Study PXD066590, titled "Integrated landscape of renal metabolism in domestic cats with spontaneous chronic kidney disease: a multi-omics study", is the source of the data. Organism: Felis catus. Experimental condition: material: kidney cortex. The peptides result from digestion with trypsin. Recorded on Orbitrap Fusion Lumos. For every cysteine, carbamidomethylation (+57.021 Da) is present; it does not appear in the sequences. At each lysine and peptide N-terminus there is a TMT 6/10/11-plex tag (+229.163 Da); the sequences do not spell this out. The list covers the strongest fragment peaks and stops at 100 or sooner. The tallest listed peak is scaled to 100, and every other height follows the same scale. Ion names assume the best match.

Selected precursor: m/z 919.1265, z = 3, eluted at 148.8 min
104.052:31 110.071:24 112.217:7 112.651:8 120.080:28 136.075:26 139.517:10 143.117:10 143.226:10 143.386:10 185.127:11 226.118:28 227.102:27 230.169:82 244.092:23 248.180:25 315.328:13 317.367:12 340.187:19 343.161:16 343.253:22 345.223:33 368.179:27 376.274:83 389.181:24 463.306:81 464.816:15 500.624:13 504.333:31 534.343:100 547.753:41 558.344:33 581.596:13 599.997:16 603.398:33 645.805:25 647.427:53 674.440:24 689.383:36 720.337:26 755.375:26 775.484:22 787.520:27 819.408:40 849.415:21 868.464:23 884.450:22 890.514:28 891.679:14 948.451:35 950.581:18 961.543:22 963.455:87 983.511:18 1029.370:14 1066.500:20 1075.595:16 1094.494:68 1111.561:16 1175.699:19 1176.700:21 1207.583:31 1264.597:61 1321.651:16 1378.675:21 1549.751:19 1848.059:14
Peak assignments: 376.274 (y(1)); 463.306 (y(2)); 534.343 (y(3)); 647.427 (y(4)); 775.484 (y(5)); 890.514 (y(6)); 961.543 (y(7)); 1075.595 (y(8)); 1321.651 (y(10)); 1378.675 (y(11)); 343.253 (b(1)); 558.344 (b(3)); 689.383 (b(4)); 849.415 (b(5)); 963.455 (b(6)); 1094.494 (b(7)); 1207.583 (b(8)); 1264.597 (b(9)); 1549.751 (b(12)); 1066.500 (a(7)); 185.127 (LA internal); 244.092 (DQ internal); 343.161 (GLGD internal); 104.052 (immonium M); 230.169 (tag ion)
Match: ISQMCNMLGLGDMNADQLASK
Confidence in the match: 99%
PTMs: only the fixed ones
Molecular formula: C108[13C]8H197N29[15N]2O37S4
Matched intensity: 53%
Source protein: ArsA/GET3 Anion-transporting ATPase-like domain-containing protein (GET3, A0ABI8AKK6)
Position in protein: 201-221
Precursor neutral mass: 2754.358 Da
Order not shown by the fragments: S2-Q3